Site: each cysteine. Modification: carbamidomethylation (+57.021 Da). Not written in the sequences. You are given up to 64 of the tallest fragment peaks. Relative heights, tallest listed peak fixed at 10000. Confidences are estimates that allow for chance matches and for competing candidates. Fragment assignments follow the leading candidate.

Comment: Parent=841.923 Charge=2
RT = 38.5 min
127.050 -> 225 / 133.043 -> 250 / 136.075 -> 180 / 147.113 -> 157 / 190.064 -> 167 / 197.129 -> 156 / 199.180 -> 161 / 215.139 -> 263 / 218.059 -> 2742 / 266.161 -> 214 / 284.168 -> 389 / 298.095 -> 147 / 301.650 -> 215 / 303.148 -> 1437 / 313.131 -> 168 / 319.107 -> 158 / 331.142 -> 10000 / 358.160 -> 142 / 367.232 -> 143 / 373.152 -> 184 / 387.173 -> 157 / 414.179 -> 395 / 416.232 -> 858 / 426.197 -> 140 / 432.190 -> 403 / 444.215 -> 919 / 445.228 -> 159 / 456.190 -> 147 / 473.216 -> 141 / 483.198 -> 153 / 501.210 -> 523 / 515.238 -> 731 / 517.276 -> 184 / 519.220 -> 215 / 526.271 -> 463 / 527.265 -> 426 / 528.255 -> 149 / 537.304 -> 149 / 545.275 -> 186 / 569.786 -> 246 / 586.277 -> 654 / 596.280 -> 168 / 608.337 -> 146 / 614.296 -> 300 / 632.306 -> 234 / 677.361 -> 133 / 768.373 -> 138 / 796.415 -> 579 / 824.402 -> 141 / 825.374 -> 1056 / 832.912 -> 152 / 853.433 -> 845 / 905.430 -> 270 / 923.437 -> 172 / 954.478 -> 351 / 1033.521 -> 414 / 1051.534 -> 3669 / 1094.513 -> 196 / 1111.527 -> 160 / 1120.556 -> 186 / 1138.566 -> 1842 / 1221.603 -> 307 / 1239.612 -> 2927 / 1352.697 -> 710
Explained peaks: 133.043 a1+, 147.113 y1+, 190.064 a2+, 197.129 int IT-H2O, 215.139 int IT, 218.059 b2+, 266.161 y2-H2O+, 284.168 y2+, 298.095 int CH, 303.148 a3+, 313.131 b3-H2O+, 331.142 b3+, 515.238 y4+, 517.276 a5+, 526.271 y10++, 527.265 b5-H2O+, 537.304 int PTGPLA, 545.275 b5+, 569.786 y11++, 586.277 y5+, 614.296 b6-H2O+, 632.306 b6+, 796.415 y7+, 832.912 prec-H2O++, 853.433 y8+, 954.478 y9+, 1033.521 y10-H2O+, 1051.534 y10+, 1120.556 y11-H2O+, 1138.566 y11+, 1221.603 y12-H2O+, 1239.612 y12+, 1352.697 y13+
Rank 1: CGLITSPTGPLAACHK, 50%; else CGLLTSPTGPLAACHK, 50%
The I/L forms fit the peaks equally well.

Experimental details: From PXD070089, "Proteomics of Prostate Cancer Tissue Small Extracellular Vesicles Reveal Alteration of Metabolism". This sample is of Mus musculus origin. Sample details: material: prostate tissue small extracellular vesicles; extract: ultracentrifugation with iodixanol density cushion. Digestion: trypsin. The fragmentation method was HCD, and the measurements were made on Q Exactive HF.